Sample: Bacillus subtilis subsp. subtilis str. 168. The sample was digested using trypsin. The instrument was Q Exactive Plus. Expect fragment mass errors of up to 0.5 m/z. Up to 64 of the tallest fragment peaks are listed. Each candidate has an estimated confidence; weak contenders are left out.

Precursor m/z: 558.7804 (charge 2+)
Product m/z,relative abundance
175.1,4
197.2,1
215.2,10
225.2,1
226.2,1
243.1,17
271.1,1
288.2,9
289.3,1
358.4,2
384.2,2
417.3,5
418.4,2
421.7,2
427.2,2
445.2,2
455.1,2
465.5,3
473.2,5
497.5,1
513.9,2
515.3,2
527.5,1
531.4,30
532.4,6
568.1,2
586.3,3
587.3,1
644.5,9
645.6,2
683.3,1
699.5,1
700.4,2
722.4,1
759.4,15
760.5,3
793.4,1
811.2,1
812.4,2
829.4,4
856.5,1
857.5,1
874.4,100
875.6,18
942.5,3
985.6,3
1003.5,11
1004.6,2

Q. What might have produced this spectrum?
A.
  IEDDINEIR	0.99

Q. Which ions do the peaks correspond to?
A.
175.1 → y1
288.2 → y2
417.3 → y3
531.4 → y4
644.5 → y5
759.4 → y6
874.4 → y7
1003.5 → y8
243.1 → b2
358.4 → b3
473.2 → b4
586.3 → b5
700.4 → b6
829.4 → b7
942.5 → b8
985.6 → y8-18
455.1 → b4-18
215.2 → a2
418.4 → y3+i
532.4 → y4+i
587.3 → b5+i
645.6 → y5+i
760.5 → y6+i
875.6 → y7+i
1004.6 → y8+i

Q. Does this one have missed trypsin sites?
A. It has none.

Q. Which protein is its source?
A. Type II methyltransferase M2.BsuMI (ydiP, O34680), residues 47 to 55.

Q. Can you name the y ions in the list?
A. y1, y2, y3, y4, y5, y6, y7 and y8.